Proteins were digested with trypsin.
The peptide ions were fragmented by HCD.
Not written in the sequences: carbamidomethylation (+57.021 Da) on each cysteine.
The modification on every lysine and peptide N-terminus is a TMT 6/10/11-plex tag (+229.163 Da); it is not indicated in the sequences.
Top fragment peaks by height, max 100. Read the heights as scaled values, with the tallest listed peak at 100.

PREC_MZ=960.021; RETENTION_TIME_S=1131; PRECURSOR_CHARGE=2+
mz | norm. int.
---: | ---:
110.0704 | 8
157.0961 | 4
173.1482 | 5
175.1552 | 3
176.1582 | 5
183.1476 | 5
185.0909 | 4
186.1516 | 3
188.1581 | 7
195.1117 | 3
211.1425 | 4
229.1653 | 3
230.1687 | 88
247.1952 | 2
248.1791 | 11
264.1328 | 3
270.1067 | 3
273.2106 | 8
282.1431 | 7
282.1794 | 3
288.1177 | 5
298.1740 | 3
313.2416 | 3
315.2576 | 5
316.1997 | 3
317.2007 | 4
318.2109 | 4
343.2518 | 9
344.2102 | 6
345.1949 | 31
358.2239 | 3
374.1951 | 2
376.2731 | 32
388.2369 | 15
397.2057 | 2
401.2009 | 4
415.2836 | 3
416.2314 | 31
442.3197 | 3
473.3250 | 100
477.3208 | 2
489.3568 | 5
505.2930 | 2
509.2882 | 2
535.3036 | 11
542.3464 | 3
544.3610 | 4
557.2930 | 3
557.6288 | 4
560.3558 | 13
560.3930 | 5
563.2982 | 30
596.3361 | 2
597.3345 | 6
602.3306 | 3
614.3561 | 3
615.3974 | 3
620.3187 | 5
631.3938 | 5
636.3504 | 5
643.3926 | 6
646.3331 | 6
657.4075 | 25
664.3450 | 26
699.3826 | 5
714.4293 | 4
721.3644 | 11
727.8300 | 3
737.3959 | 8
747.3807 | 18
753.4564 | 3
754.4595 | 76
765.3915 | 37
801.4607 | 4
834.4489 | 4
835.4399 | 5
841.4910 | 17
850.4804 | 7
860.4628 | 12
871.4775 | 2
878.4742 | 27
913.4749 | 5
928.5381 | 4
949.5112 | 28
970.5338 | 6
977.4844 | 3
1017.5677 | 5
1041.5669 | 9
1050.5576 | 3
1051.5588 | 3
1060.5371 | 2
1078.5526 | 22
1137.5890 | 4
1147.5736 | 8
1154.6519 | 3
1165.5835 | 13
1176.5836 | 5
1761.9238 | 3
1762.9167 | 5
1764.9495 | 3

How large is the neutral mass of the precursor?
M = (m/z − 1.00728) × 2 = 1918.027 Da.

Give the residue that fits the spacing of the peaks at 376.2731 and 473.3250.
A residue mass of 97.0528, that of proline (P), matches the observed gap of 97.0519.

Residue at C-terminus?
The residue is lysine (K).

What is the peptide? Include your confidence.
DAFTTLAESPPSPK
How sure: high, 99%
Alternative assignments: nothing close

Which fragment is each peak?
y_1 +K = 376.2731, y_2 +P = 473.3250, y_3 +S = 560.3558, y_4 +P = 657.4075, y_5 +P = 754.4595, y_6 +S = 841.4910, y_7 +E = 970.5338, y_8 +A = 1041.5669, y_9 +L = 1154.6519, b_1 +D = 345.1949, b_2 +A = 416.2314, b_3 +F = 563.2982, b_4 +T = 664.3450, b_5 +T = 765.3915, b_6 +L = 878.4742, b_7 +A = 949.5112, b_8 +E = 1078.5526, b_9 +S = 1165.5835, y_3-H2O = 542.3464, b_4-H2O = 646.3331, b_5-H2O = 747.3807, b_6-H2O = 860.4628, b_8-H2O = 1060.5371, b_9-H2O = 1147.5736, a_1 = 317.2007, a_2 = 388.2369, a_3 = 535.3036, a_4 = 636.3504, a_5 = 737.3959, a_6 = 850.4804, a_8 = 1050.5576, a_9 = 1137.5890, internal SP-CO = 157.0961, internal SP = 185.0909, internal PP = 195.1117, internal SPP-H2O = 264.1328, internal AES-H2O = 270.1067, internal SPP = 282.1431, internal AES = 288.1177, internal LAES = 401.2009, intact tag = 230.1687, a_8 iso1 = 1051.5588

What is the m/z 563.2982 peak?
Ion: b_3. m/z: 563.2982. Corresponds to the first 3 residues (DAF), charge 1+.

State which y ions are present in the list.
y1, y2, y3, y4, y5, y6, y7, y8 and y9.

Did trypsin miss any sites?
Missed sites: 0.